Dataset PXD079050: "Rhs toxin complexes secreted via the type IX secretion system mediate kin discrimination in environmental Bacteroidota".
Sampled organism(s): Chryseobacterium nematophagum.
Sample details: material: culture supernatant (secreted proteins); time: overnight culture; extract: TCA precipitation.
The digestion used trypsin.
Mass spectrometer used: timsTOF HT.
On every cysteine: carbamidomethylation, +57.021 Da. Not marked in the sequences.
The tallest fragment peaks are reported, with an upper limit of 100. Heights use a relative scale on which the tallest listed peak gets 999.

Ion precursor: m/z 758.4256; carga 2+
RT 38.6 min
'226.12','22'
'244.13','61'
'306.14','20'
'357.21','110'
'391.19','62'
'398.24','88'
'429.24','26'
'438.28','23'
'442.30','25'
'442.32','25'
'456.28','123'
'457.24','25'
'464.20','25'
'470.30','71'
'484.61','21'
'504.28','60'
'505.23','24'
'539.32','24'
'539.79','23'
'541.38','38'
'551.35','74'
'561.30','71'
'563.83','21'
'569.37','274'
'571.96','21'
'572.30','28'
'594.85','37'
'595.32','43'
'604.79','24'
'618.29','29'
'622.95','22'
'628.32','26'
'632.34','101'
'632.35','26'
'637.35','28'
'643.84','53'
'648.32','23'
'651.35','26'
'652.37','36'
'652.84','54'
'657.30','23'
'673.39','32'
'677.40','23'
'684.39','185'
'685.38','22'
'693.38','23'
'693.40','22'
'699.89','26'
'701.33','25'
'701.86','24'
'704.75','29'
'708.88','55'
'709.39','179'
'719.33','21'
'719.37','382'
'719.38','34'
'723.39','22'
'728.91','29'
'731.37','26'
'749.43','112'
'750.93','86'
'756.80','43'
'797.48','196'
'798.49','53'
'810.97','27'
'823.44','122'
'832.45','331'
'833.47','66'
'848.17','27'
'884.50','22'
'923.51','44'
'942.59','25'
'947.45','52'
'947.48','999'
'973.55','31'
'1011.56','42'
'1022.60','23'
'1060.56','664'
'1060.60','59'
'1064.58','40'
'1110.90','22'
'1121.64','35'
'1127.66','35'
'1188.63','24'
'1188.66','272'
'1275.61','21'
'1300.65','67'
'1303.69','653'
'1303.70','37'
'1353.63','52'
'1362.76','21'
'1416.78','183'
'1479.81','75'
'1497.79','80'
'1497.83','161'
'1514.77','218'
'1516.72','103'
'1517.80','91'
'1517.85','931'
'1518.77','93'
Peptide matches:
1. VLDKIDLSQIESR [very strong, 99%]
Chemical formula: C65H114N18O23; Calculated monoisotopic mass: 1514.8304 Da; Error: +4.1 ppm; Explained intensity: 53%; Bond coverage: 10 of 12; Observed mass: 1514.837 Da
What each peak is:
mz,ion
947.48,y8
1060.56,y9
1303.69,y11
719.37,y6
832.45,y7
569.37,b5
1188.66,y10
797.48,b7
684.39,b6
1416.78,y12
456.28,b4
357.21,internal LDK
632.34,y5
551.35,b5-H2O
470.30,internal LDKI
391.19,y3
244.13,internal DK
504.28,y4
708.88,y12^2
541.38,a5
429.24,internal IDLS